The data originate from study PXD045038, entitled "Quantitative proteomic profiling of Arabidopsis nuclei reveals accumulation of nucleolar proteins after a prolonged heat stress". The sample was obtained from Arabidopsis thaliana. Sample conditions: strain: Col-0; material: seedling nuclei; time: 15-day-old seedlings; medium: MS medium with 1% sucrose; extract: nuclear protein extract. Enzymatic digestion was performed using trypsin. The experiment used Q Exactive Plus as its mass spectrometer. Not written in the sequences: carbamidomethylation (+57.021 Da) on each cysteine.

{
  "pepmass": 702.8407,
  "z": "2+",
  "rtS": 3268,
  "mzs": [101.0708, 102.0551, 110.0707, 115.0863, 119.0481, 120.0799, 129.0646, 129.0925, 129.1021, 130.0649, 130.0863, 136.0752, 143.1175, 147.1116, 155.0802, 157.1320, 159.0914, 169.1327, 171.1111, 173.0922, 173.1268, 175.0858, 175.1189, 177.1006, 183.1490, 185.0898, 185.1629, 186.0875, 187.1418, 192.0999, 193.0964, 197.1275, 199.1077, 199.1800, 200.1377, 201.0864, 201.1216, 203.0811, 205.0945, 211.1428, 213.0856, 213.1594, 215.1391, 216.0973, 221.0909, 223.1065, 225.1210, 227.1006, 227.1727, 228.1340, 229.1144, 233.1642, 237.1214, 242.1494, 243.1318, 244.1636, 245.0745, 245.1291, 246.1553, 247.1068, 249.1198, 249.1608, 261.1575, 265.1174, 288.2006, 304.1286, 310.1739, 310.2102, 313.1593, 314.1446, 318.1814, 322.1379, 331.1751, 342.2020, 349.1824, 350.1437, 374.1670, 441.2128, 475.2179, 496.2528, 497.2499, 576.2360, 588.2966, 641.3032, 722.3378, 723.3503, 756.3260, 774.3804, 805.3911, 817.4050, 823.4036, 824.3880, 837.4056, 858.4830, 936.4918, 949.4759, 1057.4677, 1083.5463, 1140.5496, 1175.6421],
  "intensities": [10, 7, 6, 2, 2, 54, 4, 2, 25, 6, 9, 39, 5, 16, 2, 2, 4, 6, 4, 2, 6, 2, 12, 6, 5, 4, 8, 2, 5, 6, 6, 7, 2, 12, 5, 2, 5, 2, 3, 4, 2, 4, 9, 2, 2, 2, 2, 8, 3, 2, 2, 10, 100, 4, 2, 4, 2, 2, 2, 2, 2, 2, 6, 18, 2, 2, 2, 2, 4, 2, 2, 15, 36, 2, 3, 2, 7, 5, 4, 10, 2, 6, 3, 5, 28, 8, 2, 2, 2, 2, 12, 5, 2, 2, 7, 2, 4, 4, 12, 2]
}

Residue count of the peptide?
Peptide length = 11 residues.

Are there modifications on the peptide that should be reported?
Yes. Modification(s): oxidation on W10.

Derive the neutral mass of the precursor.
Result 1403.667 Da; calc: (m/z − 1.00728) × 2.

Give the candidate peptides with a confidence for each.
{"TYGFLTPEFW[+15.9949]K": 0.90}

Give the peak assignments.
mz,ion
102.0551,Imm-E
120.0799,Imm-F
129.1021,y1-H2O
130.0863,y1-NH3
136.0752,Imm-Y
147.1116,y1
159.0914,Imm-W
171.1111,TP-CO internal
177.1006,GF-CO internal
187.1418,LT-CO internal
193.0964,YG-CO internal
197.1275,LT-H2O internal
199.1077,TP internal
205.0945,GF internal
215.1391,LT internal
221.0909,YG internal
227.1006,PE internal
233.1642,FL-CO internal
237.1214,a2
247.1068,b2-H2O
261.1575,FL internal
265.1174,b2
304.1286,b3-H2O
318.1814,GFL internal
322.1379,b3
331.1751,y2-H2O
349.1824,y2
374.1670,PEF internal
475.2179,TPEF internal
496.2528,y3
722.3378,y5
805.3911,y6-H2O
823.4036,y6
936.4918,y7
1083.5463,y8
1140.5496,y9

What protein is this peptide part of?
Small ribosomal subunit protein uS5y/uS5u/uS5v (RPS2B, Q93VB8), residues 240 to 250; it is shared, with other genes numbering 13.

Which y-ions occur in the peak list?
y1, y2, y3, y5, y6, y7, y8 and y9.

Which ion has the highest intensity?
The ion a2 accounts for m/z 237.1214: the first 2 residues (TY), charge 1+, minus CO.